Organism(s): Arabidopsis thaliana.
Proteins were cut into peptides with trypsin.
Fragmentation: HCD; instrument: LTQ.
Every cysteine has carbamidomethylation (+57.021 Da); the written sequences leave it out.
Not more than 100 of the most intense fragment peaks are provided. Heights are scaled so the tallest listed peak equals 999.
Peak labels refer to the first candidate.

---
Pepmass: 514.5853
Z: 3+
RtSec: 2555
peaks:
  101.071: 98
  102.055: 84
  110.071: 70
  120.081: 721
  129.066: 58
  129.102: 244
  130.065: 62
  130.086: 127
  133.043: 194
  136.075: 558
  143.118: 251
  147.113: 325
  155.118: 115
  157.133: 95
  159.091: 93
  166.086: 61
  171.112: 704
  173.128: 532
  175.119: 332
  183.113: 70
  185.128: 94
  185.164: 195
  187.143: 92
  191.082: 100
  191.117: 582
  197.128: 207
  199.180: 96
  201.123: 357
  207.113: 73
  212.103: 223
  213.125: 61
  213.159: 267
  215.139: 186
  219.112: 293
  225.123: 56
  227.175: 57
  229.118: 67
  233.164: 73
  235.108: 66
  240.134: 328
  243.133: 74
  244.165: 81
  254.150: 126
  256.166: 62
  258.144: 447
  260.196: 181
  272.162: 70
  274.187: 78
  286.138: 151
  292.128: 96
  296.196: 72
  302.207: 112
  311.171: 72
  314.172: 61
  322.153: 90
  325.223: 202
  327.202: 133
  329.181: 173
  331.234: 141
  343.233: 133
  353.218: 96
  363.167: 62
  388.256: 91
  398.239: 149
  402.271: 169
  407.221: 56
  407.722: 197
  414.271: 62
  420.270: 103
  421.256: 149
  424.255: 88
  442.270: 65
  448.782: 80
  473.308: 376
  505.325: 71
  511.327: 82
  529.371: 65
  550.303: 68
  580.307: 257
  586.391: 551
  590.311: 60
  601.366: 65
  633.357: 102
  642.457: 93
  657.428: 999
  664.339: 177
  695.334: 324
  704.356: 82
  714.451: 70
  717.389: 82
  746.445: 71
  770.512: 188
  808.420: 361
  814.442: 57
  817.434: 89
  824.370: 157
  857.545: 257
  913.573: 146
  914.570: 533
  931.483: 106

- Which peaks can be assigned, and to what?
  101.071 (Q immonium), 102.055 (a1), 120.081 (F immonium), 133.043 (C(cam) immonium), 136.075 (Y immonium), 175.119 (y1), 215.139 (a2), 225.123 (b2-H2O), 243.133 (b2), 274.187 (y2), 314.172 (b3), 421.256 (y3), 550.303 (y4), 664.339 (y5), 824.370 (y6)

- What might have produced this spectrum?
  ELAYQICNEFVR
Reliability: 99%
Also possible: none in contention

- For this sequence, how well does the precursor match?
  Error -0.2 ppm vs. calculated m/z 514.5854.

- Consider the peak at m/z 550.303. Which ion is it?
  At m/z 550.303: y4, corresponding to the last 4 residues (EFVR), charge 1+.

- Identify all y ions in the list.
  y1, y2, y3, y4, y5 and y6.

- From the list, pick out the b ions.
  b2 and b3.